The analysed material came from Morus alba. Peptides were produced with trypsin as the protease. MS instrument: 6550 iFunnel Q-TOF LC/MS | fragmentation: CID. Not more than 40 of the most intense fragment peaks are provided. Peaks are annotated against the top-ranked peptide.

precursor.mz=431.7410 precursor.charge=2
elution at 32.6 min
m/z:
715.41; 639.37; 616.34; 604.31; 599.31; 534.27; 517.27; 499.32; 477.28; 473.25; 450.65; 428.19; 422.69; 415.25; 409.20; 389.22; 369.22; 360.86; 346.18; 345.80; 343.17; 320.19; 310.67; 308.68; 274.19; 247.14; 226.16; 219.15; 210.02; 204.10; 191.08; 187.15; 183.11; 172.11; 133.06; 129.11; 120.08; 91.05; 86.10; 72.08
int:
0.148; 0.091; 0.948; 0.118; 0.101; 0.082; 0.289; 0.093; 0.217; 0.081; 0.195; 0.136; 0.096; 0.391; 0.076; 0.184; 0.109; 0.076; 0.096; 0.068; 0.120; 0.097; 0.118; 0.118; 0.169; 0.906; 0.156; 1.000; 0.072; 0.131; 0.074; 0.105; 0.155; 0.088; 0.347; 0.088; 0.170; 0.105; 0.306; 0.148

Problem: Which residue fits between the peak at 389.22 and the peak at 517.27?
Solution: Peak-to-peak difference 128.05; matches glutamine (Q), residue mass 128.06.

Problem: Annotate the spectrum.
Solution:
- y_2, 274.19
- y_3, 389.22
- y_4, 517.27
- y_5, 616.34
- y_5^2+, 308.68
- y_6, 715.41
- b_2, 247.14
- y_5-17, 599.31
- a_2, 219.15
- V immonium, 72.08
- F immonium, 120.08
- R immonium, 129.11

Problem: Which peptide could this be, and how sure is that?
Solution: FVVQDVR
Posterior probability: 0.99

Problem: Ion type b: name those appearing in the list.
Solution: b2.

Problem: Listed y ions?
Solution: y2, y3, y4, y5 and y6.

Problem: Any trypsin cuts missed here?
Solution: No missed sites.